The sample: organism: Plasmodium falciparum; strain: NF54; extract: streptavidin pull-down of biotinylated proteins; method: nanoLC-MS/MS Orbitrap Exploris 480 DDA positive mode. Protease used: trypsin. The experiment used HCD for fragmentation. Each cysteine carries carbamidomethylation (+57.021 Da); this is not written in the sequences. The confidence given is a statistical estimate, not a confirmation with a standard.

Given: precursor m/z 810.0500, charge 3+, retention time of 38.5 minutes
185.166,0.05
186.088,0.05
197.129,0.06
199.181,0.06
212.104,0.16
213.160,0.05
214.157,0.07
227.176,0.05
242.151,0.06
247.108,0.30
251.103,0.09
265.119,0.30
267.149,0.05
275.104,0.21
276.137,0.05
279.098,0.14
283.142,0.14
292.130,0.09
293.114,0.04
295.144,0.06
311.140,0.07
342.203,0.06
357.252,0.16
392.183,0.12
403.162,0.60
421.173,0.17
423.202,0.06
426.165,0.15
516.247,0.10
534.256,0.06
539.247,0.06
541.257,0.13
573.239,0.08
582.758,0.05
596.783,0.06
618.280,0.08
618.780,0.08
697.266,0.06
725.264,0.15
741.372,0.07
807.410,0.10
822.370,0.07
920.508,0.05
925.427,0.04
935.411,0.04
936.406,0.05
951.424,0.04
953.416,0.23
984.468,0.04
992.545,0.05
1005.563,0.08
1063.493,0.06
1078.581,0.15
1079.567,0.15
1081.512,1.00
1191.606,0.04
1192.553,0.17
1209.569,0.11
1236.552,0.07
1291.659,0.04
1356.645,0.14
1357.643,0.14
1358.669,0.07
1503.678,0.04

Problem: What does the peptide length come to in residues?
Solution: 19 amino acid residues.

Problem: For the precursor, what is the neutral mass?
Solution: 2427.128 Da, where the mass equals 3 times (m/z − 1.00728).

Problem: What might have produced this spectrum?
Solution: EYQIIDYFFQPNECSHPLK
Certainty: confident

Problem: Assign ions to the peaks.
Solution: y9 = 1081.512, b3-H2O = 403.162, a2 = 265.119, b2-H2O = 275.104, b3 = 421.173, y10-NH3 = 1192.553, int(PN) = 212.104, y3 = 357.252, int(PNECSH) = 725.264, int(DYF) = 426.165, int(DY) = 279.098, y11 isotope = 1357.643, int(YF-CO) = 283.142, y11 = 1356.645, y9²⁺ = 541.257, int(IDY) = 392.183, y10 = 1209.569, b4-H2O = 516.247, int(DY-CO) = 251.103, int(YQ) = 292.130, int(DYFF) = 573.239, int(QI-CO) = 214.157, y6 = 741.372, int(YF) = 311.140, int(QI) = 242.151, int(FFQ) = 423.202, int(IDYF) = 539.247, y9-H2O = 1063.493, int(FF) = 295.144, y10-NH3²⁺ = 596.783, b4 = 534.256, int(IID) = 342.203, int(II-CO) = 199.181, int(II) = 227.176, int(FF-CO) = 267.149, int(FQ) = 276.137, b7 = 925.427, y12 = 1503.678, y8 = 984.468, b2 = 293.114

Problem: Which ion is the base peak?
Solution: That peak, m/z 1081.512, is y9: the last 9 residues (PNECSHPLK), charge 1+.

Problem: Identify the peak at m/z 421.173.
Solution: You are looking at b3 at m/z 421.173, which corresponds to the first 3 residues (EYQ), charge 1+.

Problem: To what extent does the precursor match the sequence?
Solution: From the calculated m/z, 810.0475, an error of +3.1 ppm follows.